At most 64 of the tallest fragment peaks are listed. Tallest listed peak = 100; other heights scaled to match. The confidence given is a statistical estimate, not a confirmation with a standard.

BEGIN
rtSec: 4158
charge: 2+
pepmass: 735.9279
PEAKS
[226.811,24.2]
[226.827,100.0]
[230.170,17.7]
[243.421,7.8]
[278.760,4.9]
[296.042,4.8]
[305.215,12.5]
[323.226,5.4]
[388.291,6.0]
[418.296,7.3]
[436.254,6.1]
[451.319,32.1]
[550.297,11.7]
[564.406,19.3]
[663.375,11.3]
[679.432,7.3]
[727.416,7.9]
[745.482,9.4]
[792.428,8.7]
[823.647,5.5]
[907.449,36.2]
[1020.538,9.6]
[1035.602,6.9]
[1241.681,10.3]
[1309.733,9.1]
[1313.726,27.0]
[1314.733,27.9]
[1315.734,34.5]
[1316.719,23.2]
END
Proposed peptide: (+304.21)-MNLEN(+0.98)LK(+304.21)
Chance of being right: 0.50
Other contenders: (+304.21)-MNIEN(+0.98)LK(+304.21), 0.50
Measured neutral mass: 1469.841 Da
Marked peaks, taking the likeliest candidate: cleaved tag (305.215) | b1 (436.254) | y1 (451.319) | b2 (550.297) | y2 (564.406) | b3 (663.375) | y3 (679.432) | parent-NH3 2+ (727.416) | b4 (792.428) | b5 (907.449) | b6 (1020.538) | y6 (1035.602)

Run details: The protease here was trypsin. Run on Orbitrap Fusion Lumos.